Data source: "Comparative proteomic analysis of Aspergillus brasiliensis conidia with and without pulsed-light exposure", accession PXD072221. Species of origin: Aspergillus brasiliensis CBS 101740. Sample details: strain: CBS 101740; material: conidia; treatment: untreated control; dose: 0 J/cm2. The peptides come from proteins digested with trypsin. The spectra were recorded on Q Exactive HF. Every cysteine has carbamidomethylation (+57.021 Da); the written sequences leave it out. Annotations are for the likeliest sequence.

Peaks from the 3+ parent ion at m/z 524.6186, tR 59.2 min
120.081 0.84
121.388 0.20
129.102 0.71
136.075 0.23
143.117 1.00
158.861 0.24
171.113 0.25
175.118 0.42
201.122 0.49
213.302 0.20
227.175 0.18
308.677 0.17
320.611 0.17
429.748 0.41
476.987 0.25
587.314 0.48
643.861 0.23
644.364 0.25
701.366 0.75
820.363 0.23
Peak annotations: 175.118 (y1 +R), 308.677 (y5²⁺), 429.748 (y7²⁺ +IE), 587.314 (y10²⁺ +SLD), 643.861 (y11²⁺ +I), 701.366 (y12²⁺ +D), 171.113 (b2 +GI), 143.117 (a2), 201.122 (internal IS), 644.364 (y11²⁺ 13C)
First choice: GIDISLDIEVGRER (0.90)
Calculated monoisotopic mass: 1570.8315 Da | Explained intensity: 58% | Bonds covered: 6 of 13 | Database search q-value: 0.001 | Observed mass: 1570.834 Da | Residues whose order the peaks leave open: G1-I2, S5-D7, I8-E9, V10-E13